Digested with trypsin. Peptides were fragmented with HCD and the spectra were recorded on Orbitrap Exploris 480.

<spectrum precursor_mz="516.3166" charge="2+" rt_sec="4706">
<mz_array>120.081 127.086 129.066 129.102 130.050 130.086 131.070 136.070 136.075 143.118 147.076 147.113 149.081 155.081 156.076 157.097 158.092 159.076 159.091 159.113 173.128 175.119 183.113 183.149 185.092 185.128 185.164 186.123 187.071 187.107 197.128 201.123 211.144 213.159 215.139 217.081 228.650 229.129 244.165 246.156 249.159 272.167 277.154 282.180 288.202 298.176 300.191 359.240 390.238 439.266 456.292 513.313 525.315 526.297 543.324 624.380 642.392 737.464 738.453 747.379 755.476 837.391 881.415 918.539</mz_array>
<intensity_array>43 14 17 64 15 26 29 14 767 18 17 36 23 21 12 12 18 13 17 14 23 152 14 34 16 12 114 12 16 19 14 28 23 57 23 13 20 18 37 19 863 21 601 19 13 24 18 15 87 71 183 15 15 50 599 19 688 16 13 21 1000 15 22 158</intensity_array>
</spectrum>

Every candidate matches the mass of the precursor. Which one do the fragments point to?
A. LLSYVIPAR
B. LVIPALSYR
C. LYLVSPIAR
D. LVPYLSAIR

Chosen: C (LYLVSPIAR). How many b and y ions does each candidate match? 5 for A, 3 for B, 12 for C and 5 for D.

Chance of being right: 0.99
Assigned peaks:
136.075	Imm-Y
157.097	internal SP-CO
158.092	y1-NH3
159.113	internal VS-CO
175.119	y1
183.149	internal PI-CO
185.092	internal SP
185.128	internal IA
185.164	internal LV-CO
187.107	internal VS
211.144	internal PI
213.159	internal LV
228.650	y4++
229.129	y2-NH3
246.156	y2
249.159	a2
272.167	y5++
277.154	b2
282.180	internal PIA
298.176	internal SPI
300.191	internal LVS
359.240	y3
390.238	b3
439.266	y4-NH3
456.292	y4
525.315	y5-H2O
526.297	y5-NH3
543.324	y5
624.380	y6-H2O
642.392	y6
737.464	y7-H2O
738.453	y7-NH3
755.476	y7
918.539	y8